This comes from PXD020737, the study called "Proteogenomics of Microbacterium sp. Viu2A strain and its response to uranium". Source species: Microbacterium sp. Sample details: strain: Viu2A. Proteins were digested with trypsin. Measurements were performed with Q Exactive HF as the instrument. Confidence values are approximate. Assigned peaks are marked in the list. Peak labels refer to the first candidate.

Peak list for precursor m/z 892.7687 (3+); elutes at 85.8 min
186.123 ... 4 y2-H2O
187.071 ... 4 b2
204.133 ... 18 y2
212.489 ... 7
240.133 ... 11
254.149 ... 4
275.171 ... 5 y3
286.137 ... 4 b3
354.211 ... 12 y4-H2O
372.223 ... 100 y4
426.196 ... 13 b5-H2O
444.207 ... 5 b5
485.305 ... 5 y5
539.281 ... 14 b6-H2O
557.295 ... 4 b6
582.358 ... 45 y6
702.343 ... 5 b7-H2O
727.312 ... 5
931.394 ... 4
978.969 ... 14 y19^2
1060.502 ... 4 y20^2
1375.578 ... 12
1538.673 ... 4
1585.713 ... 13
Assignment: ADVGTLYPGYGTNHGFEESVPLPAGK (0.90)
Modified residues: none | Elemental formula: C121H178N30O39 | Monoisotopic mass: 2675.2867 Da | Share of listed intensity explained: 81% | Observed mass: 2675.284 Da